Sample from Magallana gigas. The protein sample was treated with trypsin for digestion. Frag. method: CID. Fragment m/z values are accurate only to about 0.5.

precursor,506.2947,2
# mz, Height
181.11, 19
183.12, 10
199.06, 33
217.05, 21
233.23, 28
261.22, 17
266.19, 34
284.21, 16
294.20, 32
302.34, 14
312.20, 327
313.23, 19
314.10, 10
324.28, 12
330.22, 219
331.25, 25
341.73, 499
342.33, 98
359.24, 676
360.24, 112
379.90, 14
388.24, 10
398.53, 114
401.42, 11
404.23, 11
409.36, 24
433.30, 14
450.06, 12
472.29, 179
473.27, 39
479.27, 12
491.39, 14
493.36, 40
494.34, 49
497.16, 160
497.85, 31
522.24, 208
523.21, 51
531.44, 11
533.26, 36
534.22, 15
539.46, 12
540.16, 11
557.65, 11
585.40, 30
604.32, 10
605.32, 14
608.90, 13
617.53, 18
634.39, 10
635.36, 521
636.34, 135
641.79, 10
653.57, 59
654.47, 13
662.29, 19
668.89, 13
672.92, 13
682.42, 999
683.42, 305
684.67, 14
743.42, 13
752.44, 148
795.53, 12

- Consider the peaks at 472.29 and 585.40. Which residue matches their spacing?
  The residue matching the gap of 113.11 is leucine or isoleucine (L/I), residue mass 113.08.

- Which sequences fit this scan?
    ESIPIIPSR | confident

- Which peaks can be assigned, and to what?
  199.06 = b2-H2O, 217.05 = b2, 312.20 = b3-H2O, 330.22 = b3, 341.73 = y6²⁺, 359.24 = y3, 360.24 = y3+i, 398.53 = y7²⁺, 409.36 = b4-H2O, 472.29 = y4, 473.27 = y4+i, 497.16 = precursor-H2O²⁺, 522.24 = b5-H2O, 523.21 = b5-H2O+i, 585.40 = y5, 635.36 = b6-H2O, 636.34 = b6-H2O+i, 653.57 = b6, 654.47 = b6+i, 682.42 = y6, 683.42 = y6+i

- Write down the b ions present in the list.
  b2, b3 and b6.

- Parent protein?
  glutamate dehydrogenase [NAD(P)(+)] (CGI_10017227, K1QRQ2), residues 467 to 475 (not unique: other genes encoding it, 6).

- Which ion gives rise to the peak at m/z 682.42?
  m/z 682.42, ion y6, the last 6 residues (PIIPSR), charge 1+.

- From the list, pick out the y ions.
  y3, y4, y5, y6 and y7.